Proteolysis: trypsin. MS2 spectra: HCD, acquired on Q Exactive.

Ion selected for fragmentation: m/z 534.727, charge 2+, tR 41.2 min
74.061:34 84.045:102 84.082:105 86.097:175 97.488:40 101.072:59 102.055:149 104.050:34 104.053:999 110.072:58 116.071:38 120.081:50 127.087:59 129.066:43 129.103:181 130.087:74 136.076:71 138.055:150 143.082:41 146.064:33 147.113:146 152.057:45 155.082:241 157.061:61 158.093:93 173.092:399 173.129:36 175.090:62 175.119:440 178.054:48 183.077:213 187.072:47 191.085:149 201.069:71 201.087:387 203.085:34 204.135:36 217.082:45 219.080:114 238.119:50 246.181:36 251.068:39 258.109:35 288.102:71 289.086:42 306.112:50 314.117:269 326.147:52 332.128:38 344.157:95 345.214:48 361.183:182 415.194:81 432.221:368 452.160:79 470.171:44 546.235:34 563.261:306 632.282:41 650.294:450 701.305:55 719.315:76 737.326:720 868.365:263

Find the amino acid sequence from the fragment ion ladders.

The precursor's neutral mass is 1067.439 Da, given m/z 534.727 and charge 2+.

The y series goes from the C-terminus, and its starting value is water plus a proton (19.018):
y1 175.119: +156.101 = R
y? 361.183: +186.064 = possibly W, or A + D, or E + G
y? 432.221: +71.038 = A
y? 563.261: +131.040 = M
y? 650.294: +87.033 = S
y? 737.326: +87.032 = S
y? 868.365: +131.039 = M
How far from the last y ion to MH+? 200.08 = possibly A + E

b-ion series, N-terminus onward, starting at 1.007 (a proton):
b2 201.087: +200.080 = possibly A + E
b3 332.128: +131.041 = M

From these steps alone: [200.080 Da]MSSMA[186.064 Da]R.

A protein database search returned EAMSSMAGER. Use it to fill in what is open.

200.080: EA, 200.080 by calculation
186.064: GE, 186.064 by calculation
Calculated mass 1067.438 Da; observed 1067.439 Da.

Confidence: 99%
Assignments: 84.045 is immonium E-H2O; 101.072 is internal AG-CO; 102.055 is a_1+; 104.053 is immonium M; 129.066 is internal AG; 158.093 is y_1-NH3+; 173.092 is a_2+; 175.090 is internal AM-CO; 175.119 is y_1+; 183.077 is b_2-H2O+; 187.072 is internal GE; 191.085 is internal MS-CO; 201.069 is internal MS-H2O; 201.087 is b_2+; 203.085 is internal AM; 219.080 is internal MS; 258.109 is internal AGE; 288.102 is internal MSS-H2O; 306.112 is internal MSS; 314.117 is b_3-H2O+; 332.128 is b_3+; 344.157 is y_3-NH3+; 361.183 is y_3+; 415.194 is y_4-NH3+; 432.221 is y_4+; 546.235 is y_5-NH3+; 563.261 is y_5+; 632.282 is y_6-H2O+; 650.294 is y_6+; 719.315 is y_7-H2O+; 737.326 is y_7+; 868.365 is y_8+